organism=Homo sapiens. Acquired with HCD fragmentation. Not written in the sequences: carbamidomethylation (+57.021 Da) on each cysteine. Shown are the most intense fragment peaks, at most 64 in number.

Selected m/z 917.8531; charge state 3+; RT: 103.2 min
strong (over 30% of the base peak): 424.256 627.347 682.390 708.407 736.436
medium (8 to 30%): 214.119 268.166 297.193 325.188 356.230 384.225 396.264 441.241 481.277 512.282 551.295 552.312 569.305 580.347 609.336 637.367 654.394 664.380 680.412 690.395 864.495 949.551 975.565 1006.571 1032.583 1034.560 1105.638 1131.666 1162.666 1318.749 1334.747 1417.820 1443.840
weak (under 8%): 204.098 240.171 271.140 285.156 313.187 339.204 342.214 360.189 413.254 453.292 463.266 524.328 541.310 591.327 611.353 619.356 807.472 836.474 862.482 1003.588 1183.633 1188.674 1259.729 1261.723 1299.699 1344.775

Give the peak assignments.
204.10 = y3, 360.19 = y5, 627.35 = y8, 1334.75 = y17, 214.12 = b3, 271.14 = b4, 384.23 = b5, 512.28 = b7, 569.31 = b8, 682.39 = b9, 949.55 = b12, 1006.57 = b13, 1105.64 = b14, 1162.67 = b15, 1261.72 = b16, 1318.75 = b17, 1417.82 = b18, 285.16 = y4-H2O, 551.30 = b8-H2O, 664.38 = b9-H2O, 356.23 = a5, 541.31 = a8, 654.39 = a9, 268.17 = internal-GIP, 313.19 = internal-AAGL, 325.19 = internal-GIPG, 339.20 = internal-AGIP, 424.26 = internal-PGLGV, 481.28 = internal-PGLGVG

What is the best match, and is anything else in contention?
AAAGLGAGIPGLGVGVGVPGLGVGAGVPGLGVGAG
ID confidence: 99%
Could also be: none close